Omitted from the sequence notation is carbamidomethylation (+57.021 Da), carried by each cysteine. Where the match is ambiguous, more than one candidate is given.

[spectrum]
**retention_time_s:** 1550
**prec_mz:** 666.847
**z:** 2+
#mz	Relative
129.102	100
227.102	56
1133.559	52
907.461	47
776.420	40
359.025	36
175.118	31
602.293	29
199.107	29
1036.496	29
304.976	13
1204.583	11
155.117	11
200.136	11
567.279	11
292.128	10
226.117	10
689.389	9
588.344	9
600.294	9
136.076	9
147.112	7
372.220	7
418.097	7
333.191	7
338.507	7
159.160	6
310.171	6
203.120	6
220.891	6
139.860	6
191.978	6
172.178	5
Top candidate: KAPEMSTSVVQR - 0.99
PTMs: none; Monoisotopic mass: 1331.6867 Da; Share of listed intensity explained: 39%; Bonds covered: 8 of 11; Organism: Mus musculus; Order taken from the database: S8-Q11
Peaks accounted for:
175.12	y1
588.34	y5
689.39	y6
776.42	y7
907.46	y8
1036.50	y9
1133.56	y10
567.28	y10++
1204.58	y11
200.14	b2

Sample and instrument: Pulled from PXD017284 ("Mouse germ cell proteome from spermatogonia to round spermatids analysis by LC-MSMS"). Organism(s): Mus musculus. Recorded for this sample: material: male germ cells; fraction: fraction 3. Protease: trypsin. Fragmentation by HCD; spectra measured on Q Exactive HF.